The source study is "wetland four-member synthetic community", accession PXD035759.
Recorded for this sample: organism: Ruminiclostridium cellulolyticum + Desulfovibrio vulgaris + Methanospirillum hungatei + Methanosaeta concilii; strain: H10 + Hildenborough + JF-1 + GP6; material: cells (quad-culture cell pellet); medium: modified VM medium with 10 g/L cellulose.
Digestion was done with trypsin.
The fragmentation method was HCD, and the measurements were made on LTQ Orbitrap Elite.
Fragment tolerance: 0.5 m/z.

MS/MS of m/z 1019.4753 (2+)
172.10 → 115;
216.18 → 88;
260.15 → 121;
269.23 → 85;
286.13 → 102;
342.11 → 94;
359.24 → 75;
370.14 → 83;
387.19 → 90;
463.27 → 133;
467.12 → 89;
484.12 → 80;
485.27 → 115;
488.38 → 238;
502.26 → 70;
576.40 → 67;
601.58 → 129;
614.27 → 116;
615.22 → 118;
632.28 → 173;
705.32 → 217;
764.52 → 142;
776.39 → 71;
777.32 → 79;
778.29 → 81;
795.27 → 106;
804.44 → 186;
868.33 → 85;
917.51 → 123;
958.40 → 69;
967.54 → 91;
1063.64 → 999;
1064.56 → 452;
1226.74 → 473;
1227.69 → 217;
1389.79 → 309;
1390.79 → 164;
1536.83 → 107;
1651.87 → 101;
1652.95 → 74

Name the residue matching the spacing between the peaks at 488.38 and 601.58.
The step is 113.20; leucine or isoleucine (L/I) has residue mass 113.08 and matches it.

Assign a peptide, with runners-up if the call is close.
NGNTDFYYPSDYIEVLK 99%

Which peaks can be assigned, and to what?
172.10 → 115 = b2+;
216.18 → 88 = ?;
260.15 → 121 = y2+;
269.23 → 85 = b3-NH3+;
286.13 → 102 = b3+;
342.11 → 94 = ?;
359.24 → 75 = ?;
370.14 → 83 = b4-NH3+;
387.19 → 90 = b4+;
463.27 → 133 = ?;
467.12 → 89 = ?;
484.12 → 80 = ?;
485.27 → 115 = b5-NH3+;
488.38 → 238 = y4+;
502.26 → 70 = b5+;
576.40 → 67 = ?;
601.58 → 129 = y5+;
614.27 → 116 = y10++;
615.22 → 118 = ?;
632.28 → 173 = b6-NH3+;
705.32 → 217 = ?;
764.52 → 142 = y6+;
776.39 → 71 = ?;
777.32 → 79 = ?;
778.29 → 81 = ?;
795.27 → 106 = b7-NH3+;
804.44 → 186 = ?;
868.33 → 85 = ?;
917.51 → 123 = ?;
958.40 → 69 = b8-NH3+;
967.54 → 91 = ?;
1063.64 → 999 = y9+;
1064.56 → 452 = y9+ iso1;
1226.74 → 473 = y10+;
1227.69 → 217 = y10+ iso1;
1389.79 → 309 = y11+;
1390.79 → 164 = y11+ iso1;
1536.83 → 107 = y12+;
1651.87 → 101 = y13+;
1652.95 → 74 = y13+ iso1

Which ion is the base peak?
m/z 1063.64 corresponds to y9+, i.e. the last 9 residues (PSDYIEVLK), charge 1+.

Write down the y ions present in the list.
y2, y4, y5, y6, y9, y10, y11, y12 and y13.

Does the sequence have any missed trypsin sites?
There are none.

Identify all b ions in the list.
b2, b3, b4 and b5.